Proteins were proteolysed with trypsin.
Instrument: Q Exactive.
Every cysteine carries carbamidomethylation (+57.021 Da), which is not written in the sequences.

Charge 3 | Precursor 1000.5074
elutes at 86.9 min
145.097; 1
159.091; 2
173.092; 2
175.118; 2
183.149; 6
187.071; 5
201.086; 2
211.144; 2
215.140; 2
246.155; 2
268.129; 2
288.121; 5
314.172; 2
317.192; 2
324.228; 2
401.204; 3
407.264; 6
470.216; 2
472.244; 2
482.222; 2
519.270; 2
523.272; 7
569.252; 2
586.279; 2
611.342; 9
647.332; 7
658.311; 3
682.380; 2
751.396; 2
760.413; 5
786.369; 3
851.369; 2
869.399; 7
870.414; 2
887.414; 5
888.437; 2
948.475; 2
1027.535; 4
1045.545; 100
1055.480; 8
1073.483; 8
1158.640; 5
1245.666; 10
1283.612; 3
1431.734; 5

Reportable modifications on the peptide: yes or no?
No.

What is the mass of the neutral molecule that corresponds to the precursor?
Using (m/z − 1.00728) × 3, the mass is 2998.500 Da.

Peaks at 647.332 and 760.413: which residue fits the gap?
Peak-to-peak difference 113.081; matches leucine or isoleucine (L/I), residue mass 113.084.

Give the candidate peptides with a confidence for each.
EALGESAQTWPILTADASLPSTLQAMAAR
Assignment confidence: 0.99

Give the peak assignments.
[(159.091, "immonium W"), (173.092, "a2"), (175.118, "y1"), (183.149, "internal-PI-CO"), (187.071, "internal-GE"), (201.086, "b2"), (211.144, "internal-PI"), (215.140, "internal-LT"), (246.155, "y2"), (288.121, "internal-ESA"), (314.172, "b3"), (317.192, "y3"), (324.228, "internal-PIL"), (401.204, "internal-LTAD"), (482.222, "b5-H2O"), (519.270, "y5"), (523.272, "y10++"), (569.252, "b6-H2O"), (611.342, "internal-PILTAD"), (647.332, "y6"), (658.311, "b7"), (760.413, "y7"), (786.369, "b8"), (869.399, "b9-H2O"), (870.414, "b9-H2O isotope"), (887.414, "b9"), (948.475, "y9"), (1027.535, "y10-H2O"), (1045.545, "y10"), (1055.480, "b10-H2O"), (1073.483, "b10"), (1158.640, "y11"), (1245.666, "y12"), (1283.612, "b12"), (1431.734, "y14")]

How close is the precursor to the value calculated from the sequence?
m/z (calc) = 1000.5096; error = -2.2 ppm.

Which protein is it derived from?
Putative trans-acting enoyl reductase Rv2449c (Rv2449c, O53176), residues 51 to 79.

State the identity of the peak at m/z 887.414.
Peak m/z 887.414 -> b9: the first 9 residues (EALGESAQT), charge 1+.

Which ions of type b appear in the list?
b2, b3, b7, b8, b9, b10 and b12.